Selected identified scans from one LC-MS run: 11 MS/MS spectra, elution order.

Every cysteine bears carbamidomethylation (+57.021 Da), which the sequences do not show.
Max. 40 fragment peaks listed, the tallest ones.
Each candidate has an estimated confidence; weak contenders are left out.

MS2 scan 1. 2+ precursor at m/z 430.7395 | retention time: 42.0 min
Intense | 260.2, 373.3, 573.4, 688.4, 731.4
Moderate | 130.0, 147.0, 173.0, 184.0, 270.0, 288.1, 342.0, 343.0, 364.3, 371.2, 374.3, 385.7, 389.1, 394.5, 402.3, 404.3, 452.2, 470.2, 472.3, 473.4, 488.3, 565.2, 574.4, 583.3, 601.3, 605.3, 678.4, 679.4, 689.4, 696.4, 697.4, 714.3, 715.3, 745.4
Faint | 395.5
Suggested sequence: DGDTVILK (near certain)
Fragment matches:
147.0 → y1
173.0 → b2
260.2 → y2
270.0 → b3-H2O
288.1 → b3
371.2 → b4-H2O
373.3 → y3
374.3 → y3 iso1
389.1 → b4
470.2 → b5-H2O
472.3 → y4
473.4 → y4 iso1
488.3 → b5
573.4 → y5
574.4 → y5 iso1
583.3 → b6-H2O
601.3 → b6
688.4 → y6
689.4 → y6 iso1
696.4 → b7-H2O
697.4 → b7-H2O iso1
714.3 → b7
715.3 → b7 iso1
745.4 → y7

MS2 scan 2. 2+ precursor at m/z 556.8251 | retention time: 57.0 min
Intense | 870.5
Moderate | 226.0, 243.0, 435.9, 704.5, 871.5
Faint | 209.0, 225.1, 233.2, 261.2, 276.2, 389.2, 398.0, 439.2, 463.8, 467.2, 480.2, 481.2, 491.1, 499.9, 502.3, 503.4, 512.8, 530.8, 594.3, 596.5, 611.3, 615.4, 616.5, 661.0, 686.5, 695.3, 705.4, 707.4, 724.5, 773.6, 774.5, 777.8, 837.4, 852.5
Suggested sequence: NQPSALILTR (near certain)
Fragment matches:
226.0 → b2-NH3
243.0 → b2
276.2 → y2
389.2 → y3
435.9 → y8++
502.3 → y4
503.4 → y4 iso1
615.4 → y5
616.5 → y5 iso1
686.5 → y6
707.4 → b7-NH3
773.6 → y7
774.5 → y7 iso1
870.5 → y8
871.5 → y8 iso1

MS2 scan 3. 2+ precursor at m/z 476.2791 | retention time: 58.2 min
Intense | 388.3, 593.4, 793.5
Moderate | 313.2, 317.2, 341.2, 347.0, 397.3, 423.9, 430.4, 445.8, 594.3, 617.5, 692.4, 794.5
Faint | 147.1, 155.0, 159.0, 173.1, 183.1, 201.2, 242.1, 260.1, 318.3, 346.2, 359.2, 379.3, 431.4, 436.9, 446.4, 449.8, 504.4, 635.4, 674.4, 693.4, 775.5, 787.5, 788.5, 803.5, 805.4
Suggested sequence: SATVYLGIK (near certain)
Fragment matches:
147.1 → y1
159.0 → b2
242.1 → b3-H2O
260.1 → b3
317.2 → y3
341.2 → b4-H2O
347.0 → y6++
359.2 → b4
388.3 → y7-H2O++
397.3 → y7++
423.9 → y8-H2O++
430.4 → y4
431.4 → y4 iso1
504.4 → b5-H2O
593.4 → y5
594.3 → y5 iso1
635.4 → b6
692.4 → y6
693.4 → y6 iso1
775.5 → y7-H2O
787.5 → b8-H2O
788.5 → b8-H2O iso1
793.5 → y7
794.5 → y7 iso1
805.4 → b8

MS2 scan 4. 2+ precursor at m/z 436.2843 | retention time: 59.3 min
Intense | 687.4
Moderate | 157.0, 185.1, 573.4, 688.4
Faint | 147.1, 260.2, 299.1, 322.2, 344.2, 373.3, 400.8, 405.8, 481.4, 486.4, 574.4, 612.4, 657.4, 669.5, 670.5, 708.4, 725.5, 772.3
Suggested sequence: AINSILIK (near certain)
Fragment matches:
147.1 → y1
157.0 → a2
185.1 → b2
260.2 → y2
299.1 → b3
373.3 → y3
400.8 → y7++
573.4 → y5
574.4 → y5 iso1
612.4 → b6
669.5 → y6-H2O
670.5 → y6-NH3
687.4 → y6
688.4 → y6 iso1
708.4 → b7-NH3
725.5 → b7

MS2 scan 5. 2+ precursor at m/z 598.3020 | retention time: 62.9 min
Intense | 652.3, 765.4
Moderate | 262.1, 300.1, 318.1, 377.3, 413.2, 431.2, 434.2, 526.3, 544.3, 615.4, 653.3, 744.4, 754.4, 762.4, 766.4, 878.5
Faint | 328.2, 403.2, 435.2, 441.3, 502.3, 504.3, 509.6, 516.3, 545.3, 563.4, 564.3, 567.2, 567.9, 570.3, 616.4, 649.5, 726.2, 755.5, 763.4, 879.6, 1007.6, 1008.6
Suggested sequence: TSEIIAFGDSR (near certain)
Fragment matches:
262.1 → y2
300.1 → b3-H2O
318.1 → b3
377.3 → y3
403.2 → a4
413.2 → b4-H2O
431.2 → b4
434.2 → y4
435.2 → y4 iso1
504.3 → y9++
516.3 → a5
526.3 → b5-H2O
544.3 → b5
545.3 → b5 iso1
563.4 → y5-H2O
615.4 → b6
616.4 → b6 iso1
652.3 → y6
653.3 → y6 iso1
744.4 → b7-H2O
762.4 → b7
763.4 → b7 iso1
765.4 → y7
766.4 → y7 iso1
878.5 → y8
879.6 → y8 iso1
1007.6 → y9
1008.6 → y9 iso1

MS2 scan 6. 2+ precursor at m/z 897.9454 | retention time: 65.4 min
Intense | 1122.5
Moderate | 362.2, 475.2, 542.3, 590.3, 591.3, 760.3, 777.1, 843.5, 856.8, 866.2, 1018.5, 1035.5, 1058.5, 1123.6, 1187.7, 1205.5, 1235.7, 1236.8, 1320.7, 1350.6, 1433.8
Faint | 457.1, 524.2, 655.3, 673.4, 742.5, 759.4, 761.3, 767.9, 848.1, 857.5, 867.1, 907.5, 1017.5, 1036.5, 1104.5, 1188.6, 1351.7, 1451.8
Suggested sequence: LETTDLSQM[Oxidation]GIDLTNK (near certain)
Fragment matches:
362.2 → y3
475.2 → y4
542.3 → b5-H2O
590.3 → y5
591.3 → y5 iso1
655.3 → b6-H2O
673.4 → b6
742.5 → y7-H2O or b7-H2O
760.3 → b7 or y7
767.9 → y14-H2O++
777.1 → y14++
907.5 → y8
1017.5 → b9-H2O or y9-H2O
1018.5 → b9-NH3 or y9-NH3
1035.5 → y9
1036.5 → y9 iso1
1104.5 → y10-H2O
1122.5 → y10
1123.6 → y10 iso1
1205.5 → b11
1235.7 → y11
1236.8 → y11 iso1
1320.7 → b12
1350.6 → y12
1351.7 → y12 iso1
1433.8 → b13 or y13-H2O
1451.8 → y13

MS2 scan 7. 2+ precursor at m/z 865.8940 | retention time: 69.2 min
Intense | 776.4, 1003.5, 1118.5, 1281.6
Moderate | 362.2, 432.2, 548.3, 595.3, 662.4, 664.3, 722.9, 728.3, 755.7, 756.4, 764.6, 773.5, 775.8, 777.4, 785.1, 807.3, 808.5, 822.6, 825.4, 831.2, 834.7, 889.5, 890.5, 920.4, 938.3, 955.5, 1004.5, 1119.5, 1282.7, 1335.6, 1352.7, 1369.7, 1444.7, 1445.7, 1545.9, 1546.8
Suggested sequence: GQTYYDNLNNWTNK (near certain)
Fragment matches:
362.2 → y3
432.2 → b4-H2O
548.3 → y4
595.3 → b5-H2O
662.4 → y5
722.9 → y11++
728.3 → b6
773.5 → y12++
776.4 → y6
777.4 → y6 iso1
825.4 → b7-NH3
889.5 → y7
890.5 → y7 iso1
938.3 → b8-NH3
955.5 → b8
1003.5 → y8
1004.5 → y8 iso1
1118.5 → y9
1119.5 → y9 iso1
1281.6 → y10
1282.7 → y10 iso1
1352.7 → b11-NH3
1369.7 → b11
1444.7 → y11
1445.7 → y11 iso1
1545.9 → y12
1546.8 → y12 iso1

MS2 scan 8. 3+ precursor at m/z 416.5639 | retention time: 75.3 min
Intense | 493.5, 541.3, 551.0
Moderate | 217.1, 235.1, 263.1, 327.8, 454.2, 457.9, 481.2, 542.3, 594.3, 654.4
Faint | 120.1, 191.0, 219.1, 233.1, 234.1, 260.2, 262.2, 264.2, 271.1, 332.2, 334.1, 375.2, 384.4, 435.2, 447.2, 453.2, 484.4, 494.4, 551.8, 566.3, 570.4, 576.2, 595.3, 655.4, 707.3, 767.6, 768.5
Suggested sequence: FDAFIISGHLK (near certain)
Fragment matches:
235.1 → a2
260.2 → y2
262.2 → y5-H2O++
263.1 → b2
271.1 → y5++
327.8 → y6++
334.1 → b3
375.2 → y7-H2O++
384.4 → y7++
453.2 → a4
454.2 → y4
457.9 → y8++
481.2 → b4
484.4 → y9-H2O++
493.5 → y9++
541.3 → y5
542.3 → y5 iso1
551.0 → y10++
576.2 → b5-H2O
594.3 → b5
595.3 → b5 iso1
654.4 → y6
655.4 → y6 iso1
707.3 → b6
767.6 → y7
768.5 → y7 iso1

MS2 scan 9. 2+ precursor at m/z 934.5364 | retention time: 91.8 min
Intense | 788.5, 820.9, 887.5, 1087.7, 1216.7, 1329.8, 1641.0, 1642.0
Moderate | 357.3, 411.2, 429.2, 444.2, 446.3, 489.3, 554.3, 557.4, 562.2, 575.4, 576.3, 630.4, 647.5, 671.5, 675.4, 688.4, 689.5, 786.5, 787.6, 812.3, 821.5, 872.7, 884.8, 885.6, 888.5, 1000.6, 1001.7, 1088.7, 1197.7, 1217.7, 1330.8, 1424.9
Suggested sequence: VKPTILESITDNISPIK (near certain)
Fragment matches:
357.3 → y3
444.2 → y4
557.4 → y5
671.5 → y6
786.5 → y7
820.9 → y15++
887.5 → y8
888.5 → y8 iso1
1000.6 → y9
1001.7 → y9 iso1
1087.7 → y10
1088.7 → y10 iso1
1197.7 → b11
1216.7 → y11
1217.7 → y11 iso1
1329.8 → y12
1330.8 → y12 iso1
1424.9 → b13
1641.0 → y15
1642.0 → y15 iso1

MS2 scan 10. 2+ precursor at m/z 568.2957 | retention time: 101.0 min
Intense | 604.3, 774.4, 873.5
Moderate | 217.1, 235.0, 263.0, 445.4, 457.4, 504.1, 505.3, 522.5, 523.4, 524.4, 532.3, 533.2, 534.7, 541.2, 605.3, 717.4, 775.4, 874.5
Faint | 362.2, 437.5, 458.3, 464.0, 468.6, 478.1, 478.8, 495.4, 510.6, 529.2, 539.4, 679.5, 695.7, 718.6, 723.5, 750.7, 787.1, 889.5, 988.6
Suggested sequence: FDVGIFYFK (near certain)
Fragment matches:
235.0 → a2
263.0 → b2
362.2 → b3
437.5 → y7++
457.4 → y3
532.3 → b5
533.2 → b5 iso1
604.3 → y4
605.3 → y4 iso1
679.5 → b6
717.4 → y5
718.6 → y5 iso1
774.4 → y6
775.4 → y6 iso1
873.5 → y7
874.5 → y7 iso1
988.6 → y8

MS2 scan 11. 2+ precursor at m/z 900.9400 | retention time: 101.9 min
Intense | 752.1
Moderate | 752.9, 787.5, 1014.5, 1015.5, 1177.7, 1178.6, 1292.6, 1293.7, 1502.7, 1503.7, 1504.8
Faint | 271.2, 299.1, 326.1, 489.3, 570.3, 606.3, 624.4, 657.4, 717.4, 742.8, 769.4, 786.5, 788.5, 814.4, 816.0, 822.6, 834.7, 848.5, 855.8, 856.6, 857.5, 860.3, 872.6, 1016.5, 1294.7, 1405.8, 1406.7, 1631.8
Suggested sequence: GLGAPIDYIDESEFFK (near certain)
Fragment matches:
271.2 → a4
299.1 → b4
570.3 → y4
606.3 → b7-H2O
624.4 → b7
657.4 → y5
752.1 → y12++
786.5 → y6
787.5 → y13++ or b8
816.0 → y14++
1014.5 → y8
1177.7 → y9
1178.6 → y9 iso1
1292.6 → y10
1405.8 → y11
1502.7 → y12
1503.7 → y12 iso1

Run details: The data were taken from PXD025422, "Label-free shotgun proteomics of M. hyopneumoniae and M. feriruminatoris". Species listed for the study: Mesomycoplasma hyopneumoniae 232 and Mycoplasma feriruminatoris. Conditions of this sample: strain: 232; material: cells; medium: Hayflick medium without glucose with 0.5% sodium pyruvate; time: 48 h growth. Proteolytic enzyme: trypsin. Instrument: LTQ Orbitrap Velos (fragmentation by CID). Fragments were measured at unit resolution, so match them within 0.5 m/z.